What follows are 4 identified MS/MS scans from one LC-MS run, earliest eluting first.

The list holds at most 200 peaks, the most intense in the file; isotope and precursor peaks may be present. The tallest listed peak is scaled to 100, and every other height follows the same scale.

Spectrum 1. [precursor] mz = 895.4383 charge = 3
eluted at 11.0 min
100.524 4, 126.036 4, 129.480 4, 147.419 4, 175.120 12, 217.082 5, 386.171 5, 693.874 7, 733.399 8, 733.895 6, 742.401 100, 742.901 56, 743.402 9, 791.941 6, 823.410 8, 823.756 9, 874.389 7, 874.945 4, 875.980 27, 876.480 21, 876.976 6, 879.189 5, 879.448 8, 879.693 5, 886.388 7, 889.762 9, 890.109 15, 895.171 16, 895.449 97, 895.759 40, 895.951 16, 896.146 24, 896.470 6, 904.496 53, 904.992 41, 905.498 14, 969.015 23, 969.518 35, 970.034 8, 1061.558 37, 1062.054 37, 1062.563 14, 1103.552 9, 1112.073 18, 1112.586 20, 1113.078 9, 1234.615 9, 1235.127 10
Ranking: {"SEGGMTGQEGPAVPPKEEKLSERDR": "probable"}
Elemental formula: C110H182N34O42S
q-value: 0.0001
From protein: Transcription termination/antitermination protein NusA (nusA, A0A8S0X0F1)
Organism: Acididesulfobacillus acetoxydans
Fragment assignments:
742.401: y(12)^2
742.901: y(12)^2 isotope
904.496: y(16)^2
904.992: y(16)^2 isotope
1061.558: y(19)^2
1062.054: y(19)^2 isotope
969.518: y(17)^2 isotope
875.980: y(15)^2
969.015: y(17)^2
876.480: y(15)^2 isotope
1112.073: y(20)^2
1062.563: y(19)^2 2nd isotope
905.498: y(16)^2 2nd isotope
175.120: y(1)
1235.127: y(23)^2 isotope
743.402: y(12)^2 2nd isotope
1103.552: y(20)-NH3^2
1234.615: y(23)^2
889.762: precursor-NH3^3
733.399: y(12)-H2O^2
693.874: y(11)^2
733.895: y(12)-H2O^2 isotope
876.976: y(15)^2 2nd isotope
791.941: y(13)^2
217.082: b(2)

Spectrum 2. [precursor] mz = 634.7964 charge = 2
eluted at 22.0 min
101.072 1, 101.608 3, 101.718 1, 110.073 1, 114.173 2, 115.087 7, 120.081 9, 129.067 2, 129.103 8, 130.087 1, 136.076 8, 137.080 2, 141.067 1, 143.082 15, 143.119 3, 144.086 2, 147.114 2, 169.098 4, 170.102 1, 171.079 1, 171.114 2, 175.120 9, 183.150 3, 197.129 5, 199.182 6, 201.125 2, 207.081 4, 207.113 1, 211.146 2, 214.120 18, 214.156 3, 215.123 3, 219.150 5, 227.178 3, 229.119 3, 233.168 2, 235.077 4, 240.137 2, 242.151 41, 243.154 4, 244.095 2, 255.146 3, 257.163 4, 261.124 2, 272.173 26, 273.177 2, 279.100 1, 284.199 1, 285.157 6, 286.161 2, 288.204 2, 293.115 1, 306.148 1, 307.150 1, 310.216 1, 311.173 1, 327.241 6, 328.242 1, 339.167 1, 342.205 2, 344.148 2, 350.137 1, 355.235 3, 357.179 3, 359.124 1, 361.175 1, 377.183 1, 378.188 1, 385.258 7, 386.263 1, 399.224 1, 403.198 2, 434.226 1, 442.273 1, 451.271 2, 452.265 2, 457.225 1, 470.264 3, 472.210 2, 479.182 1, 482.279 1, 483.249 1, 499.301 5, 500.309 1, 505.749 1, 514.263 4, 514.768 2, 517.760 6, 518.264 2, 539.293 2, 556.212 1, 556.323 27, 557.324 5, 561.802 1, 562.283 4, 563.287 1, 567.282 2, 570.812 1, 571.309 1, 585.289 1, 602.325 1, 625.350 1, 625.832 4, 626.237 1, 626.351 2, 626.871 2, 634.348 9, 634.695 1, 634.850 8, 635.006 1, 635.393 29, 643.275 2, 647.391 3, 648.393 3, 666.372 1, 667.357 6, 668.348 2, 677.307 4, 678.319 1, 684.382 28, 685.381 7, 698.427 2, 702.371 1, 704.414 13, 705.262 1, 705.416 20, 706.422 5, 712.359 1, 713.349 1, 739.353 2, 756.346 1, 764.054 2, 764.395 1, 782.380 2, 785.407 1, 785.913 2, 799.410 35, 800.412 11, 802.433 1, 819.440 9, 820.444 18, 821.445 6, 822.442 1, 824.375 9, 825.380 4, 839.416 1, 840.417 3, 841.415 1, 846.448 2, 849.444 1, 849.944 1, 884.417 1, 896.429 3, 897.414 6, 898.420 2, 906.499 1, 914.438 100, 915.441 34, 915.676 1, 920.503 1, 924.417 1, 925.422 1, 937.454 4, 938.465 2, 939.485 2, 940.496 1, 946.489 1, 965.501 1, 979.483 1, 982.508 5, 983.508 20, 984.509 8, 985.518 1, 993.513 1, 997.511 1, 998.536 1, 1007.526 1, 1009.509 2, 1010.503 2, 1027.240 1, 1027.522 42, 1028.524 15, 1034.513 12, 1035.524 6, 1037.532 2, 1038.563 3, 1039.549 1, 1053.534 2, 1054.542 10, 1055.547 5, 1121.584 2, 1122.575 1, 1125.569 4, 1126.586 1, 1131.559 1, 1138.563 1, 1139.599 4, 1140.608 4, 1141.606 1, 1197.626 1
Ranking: {"M[Oxidation]SPLFDQMQR": "probable"}
Elemental formula: C53H85N15O17S2
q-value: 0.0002
From protein: Cysteine desulfurase IscS (iscS, A0A8S0WNZ6)
Organism: Acididesulfobacillus acetoxydans
Fragment assignments:
1034.513: y(8)
120.081: imm F
824.375: y(6)
175.120: y(1)
517.760: y(8)^2
1035.524: y(8) isotope
677.307: y(5)
207.081: a(2)
562.283: y(4)
235.077: b(2)
825.380: y(6) isotope
937.454: y(7)
518.264: y(8)^2 isotope
938.465: y(7) isotope
101.072: imm Q
171.079: b(2)-CH4SO
563.287: y(4) isotope
Another precursor seems to contribute: AAAAYDGPVYLR, 2+, precursor 633.83. Ions: b(2) 143.082, b(3) 214.120, b(4) 285.157, y(2) 288.204, y(3) 451.271, y(5) 647.391, y(6) 704.414, y(7) 819.440, y(8) 982.508

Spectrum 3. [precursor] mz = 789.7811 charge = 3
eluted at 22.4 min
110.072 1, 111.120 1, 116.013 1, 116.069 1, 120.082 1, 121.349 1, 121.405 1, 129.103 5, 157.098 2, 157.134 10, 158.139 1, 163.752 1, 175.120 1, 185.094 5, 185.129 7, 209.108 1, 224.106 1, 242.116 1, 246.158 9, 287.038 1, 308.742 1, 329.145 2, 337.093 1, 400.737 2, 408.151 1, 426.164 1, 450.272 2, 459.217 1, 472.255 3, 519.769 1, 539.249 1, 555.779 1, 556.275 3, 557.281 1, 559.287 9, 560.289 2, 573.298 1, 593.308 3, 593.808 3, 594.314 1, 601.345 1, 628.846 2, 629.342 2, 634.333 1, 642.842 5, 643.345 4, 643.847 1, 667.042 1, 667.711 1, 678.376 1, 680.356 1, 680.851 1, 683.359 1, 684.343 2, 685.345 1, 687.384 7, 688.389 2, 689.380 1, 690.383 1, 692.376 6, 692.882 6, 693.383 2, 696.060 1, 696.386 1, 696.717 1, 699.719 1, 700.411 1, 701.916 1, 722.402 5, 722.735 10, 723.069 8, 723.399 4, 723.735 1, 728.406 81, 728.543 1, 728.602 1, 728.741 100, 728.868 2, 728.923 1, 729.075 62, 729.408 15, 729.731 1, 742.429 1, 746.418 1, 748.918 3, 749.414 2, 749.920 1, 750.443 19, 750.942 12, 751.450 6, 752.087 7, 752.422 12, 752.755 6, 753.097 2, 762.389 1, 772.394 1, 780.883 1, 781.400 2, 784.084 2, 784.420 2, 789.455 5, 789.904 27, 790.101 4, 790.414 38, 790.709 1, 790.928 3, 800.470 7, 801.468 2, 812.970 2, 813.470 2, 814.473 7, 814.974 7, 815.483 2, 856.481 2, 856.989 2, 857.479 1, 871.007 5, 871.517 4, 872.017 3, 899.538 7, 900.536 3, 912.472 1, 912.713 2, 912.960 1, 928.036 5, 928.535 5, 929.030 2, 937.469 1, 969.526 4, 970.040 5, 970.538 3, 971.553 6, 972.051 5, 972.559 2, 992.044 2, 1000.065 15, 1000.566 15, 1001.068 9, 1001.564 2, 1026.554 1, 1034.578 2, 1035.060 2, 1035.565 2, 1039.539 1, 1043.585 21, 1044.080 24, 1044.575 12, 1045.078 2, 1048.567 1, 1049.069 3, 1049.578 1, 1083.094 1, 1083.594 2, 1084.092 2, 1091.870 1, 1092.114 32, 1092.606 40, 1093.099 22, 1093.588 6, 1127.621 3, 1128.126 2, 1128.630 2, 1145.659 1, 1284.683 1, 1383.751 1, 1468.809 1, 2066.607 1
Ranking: {"LAPSGSNLQPTRFVVIKSPEAR": "confident"}
Elemental formula: C105H175N31O31
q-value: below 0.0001
Fragment assignments:
728.741: y(20)^3 isotope
728.406: y(20)^3
729.075: y(20)^3 2nd isotope
1092.606: y(20)^2 isotope
1092.114: y(20)^2
1044.080: y(19)^2 isotope
1093.099: y(20)^2 2nd isotope
1043.585: y(19)^2
750.443: y(13)^2
1000.065: y(18)^2
1000.566: y(18)^2 isotope
729.408: y(20)^3 3rd isotope
752.422: y(21)^3 isotope
750.942: y(13)^2 isotope
1044.575: y(19)^2 2nd isotope
157.134: a(2)
559.287: y(5)
1001.068: y(18)^2 2nd isotope
246.158: y(2)
752.087: y(21)^3
899.538: y(8)
814.473: y(14)^2
185.129: b(2)
800.470: y(7)
687.384: y(6)
814.974: y(14)^2 isotope
752.755: y(21)^3 2nd isotope
971.553: y(17)^2
751.450: y(13)^2 2nd isotope
928.036: y(16)^2
185.094: PS internal
871.007: y(15)^2
928.535: y(16)^2 isotope
972.051: y(17)^2 isotope
900.536: y(8) isotope
472.255: y(4)
556.275: PSGSNL internal
1127.621: y(21)^2
972.559: y(17)^2 2nd isotope
1035.060: y(19)-NH3^2
560.289: y(5) isotope
157.098: PS-CO internal
1045.078: y(19)^2 3rd isotope
688.389: y(6) isotope
1035.565: y(19)-NH3^2 isotope
400.737: y(7)^2
929.030: y(16)^2 2nd isotope
801.468: y(7) isotope
1128.126: y(21)^2 isotope
1084.092: y(20)-H2O^2 2nd isotope
329.145: PSGS internal
450.272: y(8)^2
1001.564: y(18)^2 3rd isotope
1083.594: y(20)-H2O^2 isotope
1128.630: y(21)^2 2nd isotope
1034.578: y(19)-H2O^2
175.120: y(1)
242.116: PSG internal
1083.094: y(20)-H2O^2
120.082: imm F
696.060: y(19)^3
1468.809: b(14)
701.916: y(12)^2
224.106: PSG-H2O internal
601.345: PTRFV internal
158.139: a(2) isotope
557.281: PSGSNL internal isotope

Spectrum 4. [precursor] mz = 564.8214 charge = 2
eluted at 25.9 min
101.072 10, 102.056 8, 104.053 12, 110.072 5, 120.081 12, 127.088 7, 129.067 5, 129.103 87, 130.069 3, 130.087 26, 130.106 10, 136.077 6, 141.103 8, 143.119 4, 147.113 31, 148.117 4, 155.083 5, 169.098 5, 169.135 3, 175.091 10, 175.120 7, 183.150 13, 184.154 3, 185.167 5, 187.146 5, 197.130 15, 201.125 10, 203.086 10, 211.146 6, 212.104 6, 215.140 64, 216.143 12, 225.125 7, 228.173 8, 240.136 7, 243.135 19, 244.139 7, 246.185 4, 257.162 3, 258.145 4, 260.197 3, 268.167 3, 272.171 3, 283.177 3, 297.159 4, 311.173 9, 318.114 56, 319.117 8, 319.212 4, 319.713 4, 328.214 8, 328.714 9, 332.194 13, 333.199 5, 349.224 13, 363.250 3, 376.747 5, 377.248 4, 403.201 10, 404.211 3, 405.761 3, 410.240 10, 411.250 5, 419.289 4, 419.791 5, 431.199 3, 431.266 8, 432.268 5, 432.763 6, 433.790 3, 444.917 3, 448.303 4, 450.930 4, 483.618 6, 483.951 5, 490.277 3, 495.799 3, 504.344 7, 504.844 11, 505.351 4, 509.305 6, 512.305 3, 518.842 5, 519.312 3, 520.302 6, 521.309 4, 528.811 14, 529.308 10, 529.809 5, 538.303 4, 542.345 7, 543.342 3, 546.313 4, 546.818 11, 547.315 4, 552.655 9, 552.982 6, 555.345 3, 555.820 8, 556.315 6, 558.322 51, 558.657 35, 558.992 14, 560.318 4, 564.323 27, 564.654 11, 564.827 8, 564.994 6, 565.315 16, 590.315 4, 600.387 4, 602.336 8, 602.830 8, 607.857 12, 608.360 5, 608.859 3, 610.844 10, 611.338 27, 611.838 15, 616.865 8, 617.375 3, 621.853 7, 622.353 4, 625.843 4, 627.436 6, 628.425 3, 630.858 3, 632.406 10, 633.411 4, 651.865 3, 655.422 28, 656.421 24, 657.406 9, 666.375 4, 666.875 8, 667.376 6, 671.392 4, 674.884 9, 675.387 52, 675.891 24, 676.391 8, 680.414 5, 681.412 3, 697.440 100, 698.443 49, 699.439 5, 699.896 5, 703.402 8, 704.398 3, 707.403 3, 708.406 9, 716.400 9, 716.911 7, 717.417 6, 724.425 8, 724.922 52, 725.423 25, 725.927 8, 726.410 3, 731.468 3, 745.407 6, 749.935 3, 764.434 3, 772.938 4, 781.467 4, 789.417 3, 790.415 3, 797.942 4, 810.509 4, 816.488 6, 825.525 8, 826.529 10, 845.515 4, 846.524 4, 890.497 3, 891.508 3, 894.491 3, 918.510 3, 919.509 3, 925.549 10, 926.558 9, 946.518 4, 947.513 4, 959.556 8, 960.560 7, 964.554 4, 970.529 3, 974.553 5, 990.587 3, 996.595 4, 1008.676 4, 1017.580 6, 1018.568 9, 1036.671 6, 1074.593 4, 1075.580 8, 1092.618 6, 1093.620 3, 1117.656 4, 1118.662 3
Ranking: {"GPGTILSELNK": "probable"}
Elemental formula: C49H85N13O17
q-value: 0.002
From protein: YbbR protein (DEACI_1003, A0A8S0X3T2)
Organism: Acididesulfobacillus acetoxydans
Fragment assignments:
129.103: y(1)-H2O
147.113: y(1)
130.087: y(1)-NH3
130.106: y(1)-H2O isotope
703.402: y(6)
102.056: imm E
555.820: precursor-H2O^2
127.088: a(2)
212.104: b(3)
816.488: y(7)
155.083: b(2)
974.553: y(9)
590.315: y(5)
148.117: y(1) isotope

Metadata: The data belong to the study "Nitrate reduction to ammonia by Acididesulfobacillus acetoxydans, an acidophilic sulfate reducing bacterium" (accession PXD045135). The biological material was derived from Acididesulfobacillus acetoxydans. Recorded for this sample: strain: DSM 29876; material: cells; medium: anoxic basal medium with glycerol and yeast extract; time: mid-exponential phase; treatment: sulfate as electron acceptor (20 mM sulfate). The peptides come from proteins digested with trypsin. Precursors were fragmented using HCD; instrument: Orbitrap Exploris 480.